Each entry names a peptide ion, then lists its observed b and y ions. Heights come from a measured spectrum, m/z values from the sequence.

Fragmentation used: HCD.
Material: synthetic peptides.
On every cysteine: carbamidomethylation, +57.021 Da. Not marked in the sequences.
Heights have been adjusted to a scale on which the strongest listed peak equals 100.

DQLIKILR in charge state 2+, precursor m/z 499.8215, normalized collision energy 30
175.119/47 (y1)
244.093/100 (b2)
288.203/29 (y2)
356.224/15 (b6++)
357.177/43 (b3)
378.279/19 (y6++)
401.287/56 (y3)
442.308/21 (y7++)
529.382/72 (y4)
642.466/92 (y5)
755.550/63 (y6)
824.524/7 (b7)

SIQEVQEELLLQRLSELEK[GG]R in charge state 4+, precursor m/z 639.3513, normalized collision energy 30
175.119/2 (y1)
201.123/20 (b2)
329.182/8 (b3)
330.195/2 (y4++)
417.257/8 (y2)
458.225/12 (b4)
462.600/2 (y10+++)
500.295/3 (y11+++)
537.990/1 (y12+++)
546.299/7 (y3)
557.293/11 (b5)
572.825/8 (y8++)
636.855/36 (y9++)
659.383/6 (y4)
666.704/2 (y15+++)
685.352/4 (b6)
693.397/100 (y10++)
699.727/2 (y16+++)
749.939/92 (y11++)
785.427/7 (y18+++)
788.426/5 (y5)
806.481/49 (y12++)
814.394/6 (b7)
840.470/1 (b14++)
871.002/27 (y13++)
875.458/6 (y6)
935.523/27 (y14++)
943.437/10 (b8)
988.542/1 (y7)
999.553/12 (y15++)
1049.087/9 (y16++)
1056.521/4 (b9)

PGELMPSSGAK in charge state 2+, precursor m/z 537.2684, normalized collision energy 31
147.113/18 (y1)
155.081/26 (b2)
218.150/2 (y2)
275.171/4 (y3)
284.124/42 (b3)
362.203/5 (y4)
397.208/30 (b4)
449.235/5 (y5)
528.249/22 (b5)
546.288/100 (y6)
677.329/38 (y7)
790.413/24 (y8)
919.455/17 (y9)
976.477/54 (y10)

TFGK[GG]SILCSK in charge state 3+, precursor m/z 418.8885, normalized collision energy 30
147.113/12 (y1)
234.145/34 (y2)
249.123/25 (b2)
254.133/4 (y4++)
274.645/1 (b4++)
306.145/3 (b3)
310.675/2 (y5++)
394.175/72 (y3)
475.260/17 (y7++)
503.771/9 (y8++)
507.260/100 (y4)
548.283/2 (b4)
577.305/4 (y9++)
620.344/23 (y5)
635.315/3 (b5)
707.376/77 (y6)
748.399/1 (b6)
949.514/3 (y7)
1006.535/2 (y8)

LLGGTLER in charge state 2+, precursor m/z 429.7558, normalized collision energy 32
175.119/9 (y1)
227.175/7 (b2)
417.246/2 (y3)
518.293/2 (y4)
575.315/6 (y5)
632.336/100 (y6)
745.420/17 (y7)

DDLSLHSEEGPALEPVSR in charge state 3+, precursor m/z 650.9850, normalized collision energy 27
175.119/2 (y1)
229.640/17 (y4++)
231.061/6 (b2)
262.151/3 (y2)
344.145/2 (b3)
361.219/5 (y3)
434.748/30 (y8++)
458.272/100 (y4)
463.259/6 (y9++)
542.233/5 (b10++)
587.315/54 (y5)
590.759/16 (b11++)
626.278/26 (b12++)
681.320/6 (b6)
682.820/8 (b13++)
700.399/43 (y6)
760.889/3 (y14++)
771.436/18 (y7)
804.405/14 (y15++)
860.947/12 (y16++)
868.489/6 (y8)
897.395/8 (b8)
925.510/6 (y9)
1026.438/13 (b9)
1083.459/41 (b10)
1251.549/35 (b12)
1364.633/3 (b13)

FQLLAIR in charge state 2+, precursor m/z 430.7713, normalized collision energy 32
175.119/20 (y1)
276.134/34 (b2)
288.203/5 (y2)
359.240/20 (y3)
389.218/4 (b3)
472.324/39 (y4)
585.408/100 (y5)
713.467/15 (y6)

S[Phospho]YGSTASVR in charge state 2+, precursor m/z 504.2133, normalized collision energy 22
175.119/5 (y1)
274.187/3 (y2)
331.069/15 (b2)
361.219/16 (y3)
388.090/10 (b3)
420.714/3 (y8++)
432.257/24 (y4)
475.122/5 (b4)
533.304/31 (y5)
620.336/97 (y6)
677.358/100 (y7)
840.421/10 (y8)

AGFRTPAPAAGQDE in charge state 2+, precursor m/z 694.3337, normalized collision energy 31
129.066/5 (b2)
148.060/7 (y1)
263.087/34 (y2)
351.190/2 (b7++)
391.146/7 (y3)
399.716/14 (b8++)
432.235/11 (b4)
435.235/27 (b9++)
448.167/6 (y4)
470.754/17 (b10++)
499.264/12 (b11++)
519.205/12 (y5)
533.283/15 (b5)
563.294/2 (b12++)
590.242/2 (y6)
620.807/2 (b13++)
630.336/4 (b6)
687.294/42 (y7)
701.373/100 (b7)
758.332/1 (y8)
798.426/6 (b8)
855.384/5 (y9)
869.463/59 (b9)
940.500/60 (b10)
997.521/29 (b11)
1112.533/3 (y11)
1125.580/16 (b12)
1240.607/2 (b13)